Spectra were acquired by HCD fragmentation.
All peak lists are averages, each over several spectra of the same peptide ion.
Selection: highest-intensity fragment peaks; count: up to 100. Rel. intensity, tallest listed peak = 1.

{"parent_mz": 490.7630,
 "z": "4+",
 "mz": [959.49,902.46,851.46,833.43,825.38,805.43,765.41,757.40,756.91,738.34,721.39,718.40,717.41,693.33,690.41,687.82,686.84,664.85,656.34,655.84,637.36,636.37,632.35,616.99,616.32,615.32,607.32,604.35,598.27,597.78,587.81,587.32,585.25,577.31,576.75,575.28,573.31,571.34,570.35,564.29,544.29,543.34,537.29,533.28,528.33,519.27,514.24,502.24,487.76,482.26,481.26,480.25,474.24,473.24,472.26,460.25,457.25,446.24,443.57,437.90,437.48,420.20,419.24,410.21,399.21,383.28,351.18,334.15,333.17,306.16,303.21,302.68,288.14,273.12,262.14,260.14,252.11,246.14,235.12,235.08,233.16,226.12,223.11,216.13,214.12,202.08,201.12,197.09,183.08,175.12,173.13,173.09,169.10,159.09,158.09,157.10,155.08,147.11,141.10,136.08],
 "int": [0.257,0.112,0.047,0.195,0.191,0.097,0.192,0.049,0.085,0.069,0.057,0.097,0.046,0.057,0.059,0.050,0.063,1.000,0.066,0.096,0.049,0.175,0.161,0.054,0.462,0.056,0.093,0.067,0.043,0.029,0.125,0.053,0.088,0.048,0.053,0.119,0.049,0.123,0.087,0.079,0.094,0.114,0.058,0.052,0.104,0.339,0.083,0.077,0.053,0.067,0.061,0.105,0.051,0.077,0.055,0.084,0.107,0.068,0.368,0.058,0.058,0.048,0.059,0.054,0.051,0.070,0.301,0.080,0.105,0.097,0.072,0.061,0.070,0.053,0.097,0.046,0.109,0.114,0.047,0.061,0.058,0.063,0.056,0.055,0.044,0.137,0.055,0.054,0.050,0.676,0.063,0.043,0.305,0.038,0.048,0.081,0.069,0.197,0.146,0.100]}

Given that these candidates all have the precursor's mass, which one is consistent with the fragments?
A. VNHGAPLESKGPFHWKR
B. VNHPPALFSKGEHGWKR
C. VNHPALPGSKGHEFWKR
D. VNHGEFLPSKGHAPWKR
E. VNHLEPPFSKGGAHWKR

Which one? C, VNHPALPGSKGHEFWKR. Match counts for b and y ions: 6 for A, 10 for B, 23 for C, 9 for D and 8 for E.

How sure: 0.99
Fragment annotation: 141.10 = int PA-CO; 155.08 = int PG; 158.09 = y1-NH3; 159.09 = imm(W); 169.10 = int PA; 175.12 = y1; 197.09 = b2-NH3; 214.12 = b2; 216.13 = int SK; 235.12 = int HP; 252.11 = int NH; 260.14 = b5^2; 303.21 = y2; 306.16 = int HPA; 333.17 = b3-H2O; 334.15 = b3-NH3; 351.18 = b3; 399.21 = b12^3; 410.21 = int SKGH; 419.24 = int HPAL; 420.20 = int NHPA; 437.48 = y15^4; 443.57 = y11^3; 480.25 = y7^2; 481.26 = y12^3; 502.24 = b5-NH3; 519.27 = b5; 537.29 = y14^3; 544.29 = y8^2; 564.29 = int PGSKGH; 587.81 = y9^2; 604.35 = a6; 607.32 = y10-H2O^2; 615.32 = b6-NH3; 616.32 = y10^2; 632.35 = b6; 636.37 = y4; 637.36 = y4+i; 655.84 = y11-H2O^2; 656.34 = y11-NH3^2; 664.85 = y11^2; 721.39 = y12^2; 756.91 = y13^2; 757.40 = y13^2+i; 765.41 = y5; 805.43 = y14^2; 902.46 = y6; 959.49 = y7